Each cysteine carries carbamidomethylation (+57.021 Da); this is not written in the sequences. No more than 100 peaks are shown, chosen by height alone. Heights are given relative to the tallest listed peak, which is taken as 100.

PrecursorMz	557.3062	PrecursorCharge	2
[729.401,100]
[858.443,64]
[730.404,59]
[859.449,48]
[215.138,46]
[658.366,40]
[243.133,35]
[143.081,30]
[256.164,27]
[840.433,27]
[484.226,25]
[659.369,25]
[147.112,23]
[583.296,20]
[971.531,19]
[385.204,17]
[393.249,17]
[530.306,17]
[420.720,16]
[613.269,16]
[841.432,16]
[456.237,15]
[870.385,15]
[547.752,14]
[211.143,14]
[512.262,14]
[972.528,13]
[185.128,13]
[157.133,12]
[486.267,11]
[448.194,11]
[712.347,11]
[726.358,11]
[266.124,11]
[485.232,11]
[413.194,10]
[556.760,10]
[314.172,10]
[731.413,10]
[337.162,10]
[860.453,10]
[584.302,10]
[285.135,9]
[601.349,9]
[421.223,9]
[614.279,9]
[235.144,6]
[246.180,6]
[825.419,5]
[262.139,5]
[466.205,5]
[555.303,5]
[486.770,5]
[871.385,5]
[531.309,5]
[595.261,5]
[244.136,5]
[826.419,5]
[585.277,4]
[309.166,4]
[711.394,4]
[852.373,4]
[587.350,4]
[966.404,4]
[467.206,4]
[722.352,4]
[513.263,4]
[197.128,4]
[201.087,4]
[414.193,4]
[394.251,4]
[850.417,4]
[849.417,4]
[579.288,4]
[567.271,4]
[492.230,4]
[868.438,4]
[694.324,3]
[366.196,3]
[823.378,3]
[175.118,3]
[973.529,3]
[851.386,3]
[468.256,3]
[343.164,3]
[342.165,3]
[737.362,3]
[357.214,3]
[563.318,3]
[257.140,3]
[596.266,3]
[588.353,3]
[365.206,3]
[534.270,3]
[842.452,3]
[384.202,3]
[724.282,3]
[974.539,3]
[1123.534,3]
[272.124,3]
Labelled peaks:
147.11  y1
246.18  y2
393.25  y3
530.31  y4
601.35  y5
658.37  y6
729.40  y7
365.21  y7 2+
858.44  y8
971.53  y9
486.27  y9 2+
143.08  b2
256.16  b3
385.20  b4
868.44  b9
840.43  y8-H2O
420.72  y8-H2O 2+
850.42  b9-H2O
357.21  a4
157.13  int AL-CO
185.13  int AL
201.09  int EA
215.14  int LE-CO
243.13  int LE
257.14  int HF-CO
266.12  int GAH
285.14  int HF
314.17  int ALE
337.16  int AGAH
384.20  int HFV
413.19  int GAHF
244.14  int LE M+1
394.25  y3 M+1
421.22  y8-H2O 2+ M+1
486.77  y9 2+ M+1
531.31  y4 M+1
659.37  y6 M+1
730.40  y7 M+1
731.41  y7 M+2
841.43  y8-H2O M+1
859.45  y8 M+1
860.45  y8 M+2
972.53  y9 M+1
973.53  y9 M+2
974.54  y9 M+3
Peptide call: AALEAGAHFVK, 99%
Modifications: none; Protein match: Deoxyribose-phosphate aldolase (deoC, Q6MGR8); Order taken from the database: none

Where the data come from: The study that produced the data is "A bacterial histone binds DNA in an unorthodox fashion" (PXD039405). Experimental condition: organism: Bdellovibrio bacteriovorus; material: cells; extract: whole cell extract; method: Q Exactive, HCD, 120 min gradient. The protein sample was treated with trypsin for digestion. MS/MS fragmentation: HCD.